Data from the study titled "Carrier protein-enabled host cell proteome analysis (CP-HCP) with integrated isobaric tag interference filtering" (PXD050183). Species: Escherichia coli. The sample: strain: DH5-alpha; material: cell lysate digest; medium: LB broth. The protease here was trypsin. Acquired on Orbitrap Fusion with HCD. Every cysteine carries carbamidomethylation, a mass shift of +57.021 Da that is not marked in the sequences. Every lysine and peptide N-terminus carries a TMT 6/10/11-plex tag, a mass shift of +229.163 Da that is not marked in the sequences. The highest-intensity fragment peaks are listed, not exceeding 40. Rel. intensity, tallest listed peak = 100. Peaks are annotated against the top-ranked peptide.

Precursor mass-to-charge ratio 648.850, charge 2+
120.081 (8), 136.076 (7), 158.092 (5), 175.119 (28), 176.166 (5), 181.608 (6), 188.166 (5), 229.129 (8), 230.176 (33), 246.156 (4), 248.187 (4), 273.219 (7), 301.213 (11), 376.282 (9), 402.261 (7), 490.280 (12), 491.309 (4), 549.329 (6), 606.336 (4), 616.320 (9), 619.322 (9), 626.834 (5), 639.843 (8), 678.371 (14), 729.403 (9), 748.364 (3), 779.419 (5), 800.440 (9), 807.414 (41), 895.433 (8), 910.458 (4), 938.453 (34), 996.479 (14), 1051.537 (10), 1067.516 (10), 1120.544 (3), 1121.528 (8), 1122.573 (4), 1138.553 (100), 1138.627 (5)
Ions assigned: 807.414 b5 | 938.453 b6 | 175.119 y1 | 678.371 b4 | 996.479 y8 | 490.280 y4 | 1051.537 b7 | 619.322 y5 | 120.081 F immonium | 639.843 prec-H2O 2+ | 229.129 y2-NH3 | 895.433 y7 | 402.261 b2 | 549.329 b3 | 779.419 a5 | 158.092 y1-NH3 | 910.458 a6 | 246.156 y2 | 1122.573 b8 | 748.364 y6
Peptide call: ATFEEMIAR (0.99)
PTMs: only the fixed ones
Molecular formula: C54[13C]4H94N13[15N]O17S
Theoretical neutral mass: 1295.6747 Da
Backbone bonds with an ion: 8 of 8
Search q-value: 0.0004
Source protein: Large ribosomal subunit protein uL13 (rplM, P0AA12)
Residues: 87-95
Organism: Escherichia coli
Observed mass: 1295.685 Da
Cleavage: one end was not made by the enzyme
Order not shown by the fragments: none